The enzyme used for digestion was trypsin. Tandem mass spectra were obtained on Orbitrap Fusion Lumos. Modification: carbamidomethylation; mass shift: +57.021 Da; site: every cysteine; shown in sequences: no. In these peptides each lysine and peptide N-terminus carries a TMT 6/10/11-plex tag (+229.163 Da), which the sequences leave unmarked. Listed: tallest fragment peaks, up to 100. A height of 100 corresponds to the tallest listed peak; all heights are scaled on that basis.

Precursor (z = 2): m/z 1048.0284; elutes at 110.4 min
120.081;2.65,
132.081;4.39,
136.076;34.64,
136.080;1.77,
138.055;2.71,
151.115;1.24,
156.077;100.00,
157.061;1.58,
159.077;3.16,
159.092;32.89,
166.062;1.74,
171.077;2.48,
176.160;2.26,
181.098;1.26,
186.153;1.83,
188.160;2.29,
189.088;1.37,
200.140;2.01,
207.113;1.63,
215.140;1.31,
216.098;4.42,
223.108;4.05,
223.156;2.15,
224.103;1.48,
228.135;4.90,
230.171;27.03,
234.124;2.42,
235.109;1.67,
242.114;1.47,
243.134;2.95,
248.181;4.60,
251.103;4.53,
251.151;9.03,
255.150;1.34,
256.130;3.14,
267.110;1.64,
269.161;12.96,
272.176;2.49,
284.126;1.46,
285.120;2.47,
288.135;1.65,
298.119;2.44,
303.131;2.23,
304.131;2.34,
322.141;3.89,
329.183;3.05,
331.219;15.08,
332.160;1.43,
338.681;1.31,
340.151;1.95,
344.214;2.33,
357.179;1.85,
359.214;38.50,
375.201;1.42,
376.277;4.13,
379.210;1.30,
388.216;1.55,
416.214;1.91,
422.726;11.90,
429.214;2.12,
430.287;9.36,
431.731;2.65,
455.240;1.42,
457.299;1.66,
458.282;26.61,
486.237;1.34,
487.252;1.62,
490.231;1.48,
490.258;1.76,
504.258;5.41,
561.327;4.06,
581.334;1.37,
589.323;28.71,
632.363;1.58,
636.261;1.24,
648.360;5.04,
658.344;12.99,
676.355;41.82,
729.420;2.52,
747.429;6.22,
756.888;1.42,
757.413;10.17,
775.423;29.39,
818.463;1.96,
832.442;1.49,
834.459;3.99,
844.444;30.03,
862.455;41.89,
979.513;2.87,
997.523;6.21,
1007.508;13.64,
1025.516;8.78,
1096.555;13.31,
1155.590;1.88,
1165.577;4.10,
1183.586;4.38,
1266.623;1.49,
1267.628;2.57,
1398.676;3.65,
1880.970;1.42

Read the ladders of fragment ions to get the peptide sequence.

With a charge of 2+, the precursor at m/z 1048.0284 amounts to 2094.042 Da as a neutral molecule.

Starting from water plus a proton (19.018), the y series reads from the C-terminus:
y1 156.077: +137.059 = H
y2 269.161: +113.084 = L/I
y3 455.240: +186.079 = W
Last y ion to whole peptide (MH+): 1639.81 = residues left unassigned

b series, reading in from the N-terminus, initial value a proton (1.007):
b1 359.214: +358.207 = E with the terminal +229.16
b2 458.282: +99.068 = V
b3 589.323: +131.041 = M
b4 676.355: +87.032 = S
b5 775.423: +99.068 = V
b6 862.455: +87.032 = S
b7 1025.516: +163.061 = Y
b8 1096.555: +71.039 = A
b9 1183.586: +87.031 = S
b11 1398.676: +215.090 = tentatively N + T, or Q + S, order unknown

Joining the ladders at b 1398.676 and y 455.240: 242.14 = tentatively E + L/I, order unknown

What the steps support is EVMSVSYAS[gap 215.090][gap 242.14]WLH; they leave the rest open. L stands for leucine or isoleucine, which have the same mass.

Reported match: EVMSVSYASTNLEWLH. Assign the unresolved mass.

TN accounts for the 215.090 gap (calc. 215.091).
LE accounts for the 242.14 gap (calc. 242.127).
Peptide mass: 2094.029 Da (calculated).

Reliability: 99%
Fragment annotation:
  156.077 y1
  269.161 y2
  455.240 y3
  359.214 b1
  458.282 b2
  589.323 b3
  676.355 b4
  775.423 b5
  862.455 b6
  1025.516 b7
  1096.555 b8
  1183.586 b9
  1398.676 b11
  251.151 y2-H2O
  658.344 b4-H2O
  757.413 b5-H2O
  844.444 b6-H2O
  1007.508 b7-H2O
  1165.577 b9-H2O
  1266.623 b10-H2O
  331.219 a1
  430.287 a2
  561.327 a3
  648.360 a4
  747.429 a5
  834.459 a6
  997.523 a7
  1155.590 a9
  159.077 internal AS
  171.077 internal ST-H2O
  189.088 internal ST
  200.140 internal NL-CO
  207.113 internal YA-CO
  215.140 internal LE-CO
  216.098 internal TN
  223.108 internal SY-CO
  228.135 internal NL
  235.109 internal YA
  243.134 internal LE
  251.103 internal SY
  285.120 internal STN-H2O
  303.131 internal STN
  304.131 internal SYA-H2O
  322.141 internal SYA
  329.183 internal TNL
  357.179 internal NLE
  416.214 internal STNL
  429.214 internal LEW
  136.076 imm(Y)
  159.092 imm(W)
  230.171 whole tag